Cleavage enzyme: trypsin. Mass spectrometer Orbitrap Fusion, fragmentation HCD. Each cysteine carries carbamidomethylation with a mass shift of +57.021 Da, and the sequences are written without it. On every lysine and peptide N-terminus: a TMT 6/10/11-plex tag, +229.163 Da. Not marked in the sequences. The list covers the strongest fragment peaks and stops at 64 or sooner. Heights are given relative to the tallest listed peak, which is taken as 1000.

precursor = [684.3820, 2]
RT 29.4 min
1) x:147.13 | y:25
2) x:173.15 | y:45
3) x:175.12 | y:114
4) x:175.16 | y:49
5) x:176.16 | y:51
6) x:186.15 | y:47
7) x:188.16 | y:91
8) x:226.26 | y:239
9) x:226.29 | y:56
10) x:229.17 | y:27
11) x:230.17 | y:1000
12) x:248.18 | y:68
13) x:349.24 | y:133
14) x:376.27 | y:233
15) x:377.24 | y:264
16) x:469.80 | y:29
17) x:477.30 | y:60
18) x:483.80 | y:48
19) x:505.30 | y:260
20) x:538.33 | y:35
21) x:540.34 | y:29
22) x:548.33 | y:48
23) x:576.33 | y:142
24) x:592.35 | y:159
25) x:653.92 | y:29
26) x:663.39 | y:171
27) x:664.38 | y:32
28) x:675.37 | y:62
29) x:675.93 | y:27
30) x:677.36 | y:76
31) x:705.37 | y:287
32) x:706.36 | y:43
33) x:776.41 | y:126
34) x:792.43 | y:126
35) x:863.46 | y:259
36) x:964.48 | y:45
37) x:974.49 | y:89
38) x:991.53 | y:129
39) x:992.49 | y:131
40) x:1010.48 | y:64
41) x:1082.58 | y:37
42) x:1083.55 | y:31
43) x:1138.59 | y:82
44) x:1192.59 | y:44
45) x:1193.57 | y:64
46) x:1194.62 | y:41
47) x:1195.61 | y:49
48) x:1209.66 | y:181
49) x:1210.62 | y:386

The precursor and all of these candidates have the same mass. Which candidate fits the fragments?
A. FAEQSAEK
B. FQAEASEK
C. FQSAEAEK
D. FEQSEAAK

Option B. Matched fragment ions of the b and y series: 7 for A, 12 for B, 6 for C and 4 for D.

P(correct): 0.99
Peaks accounted for: {"cleaved tag": 230.17, "a1": 349.24, "y1": 376.27, "b1": 377.24, "a2": 477.30, "b2": 505.30, "a3": 548.33, "b3": 576.33, "y3": 592.35, "y4": 663.39, "precursor-H2O++": 675.37, "b4": 705.37, "b5": 776.41, "y5": 792.43, "b6": 863.46, "b7-H2O": 974.49, "y7": 991.53, "b7": 992.49}